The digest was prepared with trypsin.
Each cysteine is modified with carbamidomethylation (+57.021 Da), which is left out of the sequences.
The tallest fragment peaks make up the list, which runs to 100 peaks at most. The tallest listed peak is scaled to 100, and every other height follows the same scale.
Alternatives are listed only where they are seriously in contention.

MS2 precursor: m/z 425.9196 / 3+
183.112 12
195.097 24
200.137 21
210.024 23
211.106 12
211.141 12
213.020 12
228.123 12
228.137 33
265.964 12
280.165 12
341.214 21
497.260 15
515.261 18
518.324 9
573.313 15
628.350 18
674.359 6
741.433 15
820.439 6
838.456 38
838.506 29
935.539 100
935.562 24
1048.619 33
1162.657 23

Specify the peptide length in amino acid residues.
12 residues in total.

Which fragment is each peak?
515.26: y5, 628.35: y6 +I, 741.43: y7 +L, 935.54: y9 +PP, 1048.62: y10 +L, 1162.66: y11 +N, 228.14: b2 +IN, 341.21: b3 +L, 497.26: y5-H2O, 573.31: y11-NH3²⁺, 211.11: b2-NH3, 200.14: a2

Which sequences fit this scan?
1) INLPPLIHGSSK | near certain

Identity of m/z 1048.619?
The signal at m/z 1048.619 is annotated y10: the last 10 residues (LPPLIHGSSK), charge 1+.

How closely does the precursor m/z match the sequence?
Calc. m/z 425.9188, error +1.8 ppm.

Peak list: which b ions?
b2 and b3.